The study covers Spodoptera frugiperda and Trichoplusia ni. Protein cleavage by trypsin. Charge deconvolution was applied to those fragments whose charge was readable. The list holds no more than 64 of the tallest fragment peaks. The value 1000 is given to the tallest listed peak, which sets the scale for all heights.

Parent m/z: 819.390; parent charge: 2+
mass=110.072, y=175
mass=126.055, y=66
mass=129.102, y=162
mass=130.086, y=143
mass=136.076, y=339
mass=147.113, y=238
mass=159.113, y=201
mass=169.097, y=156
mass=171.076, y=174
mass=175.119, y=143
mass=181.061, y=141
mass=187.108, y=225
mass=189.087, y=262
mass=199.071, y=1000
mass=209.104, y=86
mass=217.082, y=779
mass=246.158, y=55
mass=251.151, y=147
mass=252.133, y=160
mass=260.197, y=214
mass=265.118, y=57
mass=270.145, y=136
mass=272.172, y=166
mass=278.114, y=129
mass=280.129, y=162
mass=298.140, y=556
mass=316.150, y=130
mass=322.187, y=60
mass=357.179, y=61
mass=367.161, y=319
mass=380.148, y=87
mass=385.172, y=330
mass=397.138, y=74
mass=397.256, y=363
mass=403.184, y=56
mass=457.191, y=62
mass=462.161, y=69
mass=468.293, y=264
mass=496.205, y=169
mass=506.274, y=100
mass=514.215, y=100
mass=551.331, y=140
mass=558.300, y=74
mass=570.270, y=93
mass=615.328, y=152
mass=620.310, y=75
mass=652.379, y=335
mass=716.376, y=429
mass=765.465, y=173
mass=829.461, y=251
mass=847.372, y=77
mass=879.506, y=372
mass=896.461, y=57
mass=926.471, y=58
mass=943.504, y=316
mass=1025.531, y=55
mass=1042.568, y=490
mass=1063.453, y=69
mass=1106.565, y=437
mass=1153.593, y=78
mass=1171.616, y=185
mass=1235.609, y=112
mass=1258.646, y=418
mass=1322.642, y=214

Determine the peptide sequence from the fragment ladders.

Converting the precursor at m/z 819.390 (2+) to neutral mass gives 1636.765 Da.

y series, reading in from the C-terminus, initial value water plus a proton (19.018):
y1 147.113: +128.095 = K
y2 260.197: +113.084 = L/I
y3 397.256: +137.059 = H
y4 468.293: +71.037 = A
y5 615.328: +147.035 = M(+15.99)
y6 716.376: +101.048 = T
y7 829.461: +113.085 = L/I
y8 943.504: +114.043 = N
y9 1106.565: +163.061 = Y
y10 1235.609: +129.044 = E
y11 1322.642: +87.033 = S
Intact peptide (MH+) less the final y ion: 315.13 = possibly E + W

We read the b series from the N-terminus, starting from a proton (1.007):
b2 217.082: +216.075 = possibly D + T, or E + S
b3 316.150: +99.068 = V
b4 403.184: +87.034 = S

Result: <gap 216.075>VSEYNLTM(+15.99)AHLK, incomplete where a mass is shown. L is written for L/I.

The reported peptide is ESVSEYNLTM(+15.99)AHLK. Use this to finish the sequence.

- ES: calculated 216.075, observed 216.075
Total: 1636.777 Da calculated, 1636.765 Da from the precursor.

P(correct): 90%
Fragment annotation:
110.072	imm H
129.102	y1-H2O
130.086	y1-NH3
136.076	imm Y
147.113	y1
159.113	internal SV-CO
169.097	internal SV-H2O
187.108	internal SV
189.087	a2
199.071	b2-H2O
209.104	internal AH
217.082	b2
251.151	internal HL
260.197	y2
278.114	internal YN
298.140	b3-H2O
316.150	b3
322.187	internal AHL
380.148	internal SEY
385.172	b4-H2O
397.256	y3
403.184	b4
468.293	y4
514.215	b5-H2O
551.331	y5-CH4SO
615.328	y5
652.379	y6-CH4SO
716.376	y6
765.465	y7-CH4SO
829.461	y7
879.506	y8-CH4SO
926.471	y8-NH3
943.504	y8
1042.568	y9-CH4SO
1106.565	y9
1171.616	y10-CH4SO
1235.609	y10
1258.646	y11-CH4SO
1322.642	y11